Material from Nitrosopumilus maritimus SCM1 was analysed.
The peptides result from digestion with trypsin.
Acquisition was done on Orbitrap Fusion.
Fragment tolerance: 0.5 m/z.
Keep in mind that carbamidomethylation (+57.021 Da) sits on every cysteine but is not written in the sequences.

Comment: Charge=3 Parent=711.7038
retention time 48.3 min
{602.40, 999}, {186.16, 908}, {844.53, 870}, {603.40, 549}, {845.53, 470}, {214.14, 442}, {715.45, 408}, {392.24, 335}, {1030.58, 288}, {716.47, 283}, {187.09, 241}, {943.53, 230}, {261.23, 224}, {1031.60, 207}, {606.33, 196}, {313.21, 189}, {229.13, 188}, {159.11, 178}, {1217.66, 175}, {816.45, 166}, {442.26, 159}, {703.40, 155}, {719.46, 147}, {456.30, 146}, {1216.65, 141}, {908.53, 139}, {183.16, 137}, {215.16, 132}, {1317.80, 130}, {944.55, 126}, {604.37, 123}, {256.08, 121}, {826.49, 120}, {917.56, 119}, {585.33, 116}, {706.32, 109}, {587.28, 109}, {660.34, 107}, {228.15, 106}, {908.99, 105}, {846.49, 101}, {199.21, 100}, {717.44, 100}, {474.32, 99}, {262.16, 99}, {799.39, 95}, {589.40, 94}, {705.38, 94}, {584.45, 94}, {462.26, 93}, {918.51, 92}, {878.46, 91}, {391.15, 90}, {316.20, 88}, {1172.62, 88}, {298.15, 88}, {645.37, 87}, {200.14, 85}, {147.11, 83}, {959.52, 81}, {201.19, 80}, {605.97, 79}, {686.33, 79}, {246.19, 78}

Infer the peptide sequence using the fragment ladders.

The precursor, m/z 711.7038 with charge state 3+, has neutral mass 2132.090 Da.

Here is the y series, read from the C-terminus and starting from water plus a proton (19.018):
y1 147.11: +128.09 = K/Q
y? 261.23: +114.12 = perhaps N, or G + G
y? 392.24: +131.01 = M
y? 602.40: +210.16 = a gap that could be L/I + P
y? 715.45: +113.05 = L/I
y? 844.53: +129.08 = E
y? 943.53: +99.00 = V
y? 1030.58: +87.05 = S
y? 1216.65: +186.07 = a gap that could be W, or A + D, or E + G, or S + V
y? 1317.80: +101.15 = T
Beyond the last y ion, up to the whole peptide (MH+): 815.30 = a gap, not read here

b fragments, read from the N-terminus, starting with one proton (1.007):
b2 214.14: +213.13 = a gap that could be G + R, or N + V
b3 313.21: +99.07 = V
b4 442.26: +129.05 = E
b5 589.40: +147.14 = F
b6 703.40: +114.00 = N
b7 816.45: +113.05 = L/I
b8 917.56: +101.11 = T

Sequence with mass gaps: <213.13>VEFNLT<186.07>SVEL<210.16>M<114.12>(K/Q). Each L may be isoleucine.

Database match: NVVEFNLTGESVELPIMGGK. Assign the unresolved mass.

NV accounts for the 213.13 gap (calc. 213.111).
GE accounts for the 186.07 gap (calc. 186.064).
PI accounts for the 210.16 gap (calc. 210.137).
GG accounts for the 114.12 gap (calc. 114.043).
The peptide's calculated mass is 2132.082 Da.

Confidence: confident
Assigned peaks: y1 = 147.11, a2 or y2-18 = 186.16, b2 = 214.14, y3 = 261.23, b3 = 313.21, y4 = 392.24, b4 = 442.26, y6-17 = 585.33, b5 = 589.40, y6 = 602.40, b12^2 = 645.37, b6-17 = 686.33, b6 = 703.40, y7 = 715.45, b7-17 = 799.39, b7 = 816.45, y8-18 = 826.49, y8 = 844.53, y8 iso1 = 845.53, b8 = 917.56, y9 = 943.53, y9 iso1 = 944.55, y10 = 1030.58, y10 iso1 = 1031.60, b11-18 = 1172.62, y12 = 1216.65, y13 = 1317.80